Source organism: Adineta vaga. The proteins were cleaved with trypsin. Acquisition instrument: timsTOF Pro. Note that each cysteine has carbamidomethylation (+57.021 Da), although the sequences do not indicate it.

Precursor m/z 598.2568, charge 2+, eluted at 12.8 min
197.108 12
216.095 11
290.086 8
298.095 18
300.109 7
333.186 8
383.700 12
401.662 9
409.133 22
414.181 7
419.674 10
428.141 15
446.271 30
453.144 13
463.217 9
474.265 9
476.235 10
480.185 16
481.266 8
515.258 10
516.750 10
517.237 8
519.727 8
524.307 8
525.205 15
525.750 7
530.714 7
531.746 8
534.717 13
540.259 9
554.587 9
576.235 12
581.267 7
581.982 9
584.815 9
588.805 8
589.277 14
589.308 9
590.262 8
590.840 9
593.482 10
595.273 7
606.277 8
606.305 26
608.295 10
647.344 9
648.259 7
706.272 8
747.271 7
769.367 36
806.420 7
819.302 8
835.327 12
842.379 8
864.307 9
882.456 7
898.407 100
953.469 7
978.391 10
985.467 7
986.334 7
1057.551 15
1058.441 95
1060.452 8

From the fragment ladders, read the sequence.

The neutral mass is 1194.499 Da for the 2+ precursor at m/z 598.2568.

Start at 19.018 (water plus a proton) and follow the y series from the C-terminus:
y 333.186: +314.168 = possibly K + W
y 446.271: +113.085 = L/I
y 606.305: +160.034 = C(+57.02)
y 769.367: +163.062 = Y
y 898.407: +129.040 = E
y 1058.441: +160.034 = C(+57.02)
MH+ minus the last y ion: 137.07 = H

Combined: HCEYCL<gap 314.168>. These steps give only the mass of each gap. Mass does not tell L from I, so L stands for either.

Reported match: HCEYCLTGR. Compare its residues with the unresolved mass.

314.168 Da is TGR, whose residues add up to 314.170.
Calculated mass 1194.491 Da; observed 1194.499 Da.

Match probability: 99%
Identified fragments: 298.095 -> b2, 333.186 -> y3, 409.133 -> b3-H2O, 446.271 -> y4, 453.144 -> int. CEY, 589.277 -> y5-NH3, 606.305 -> y5, 769.367 -> y6, 898.407 -> y7, 1058.441 -> y8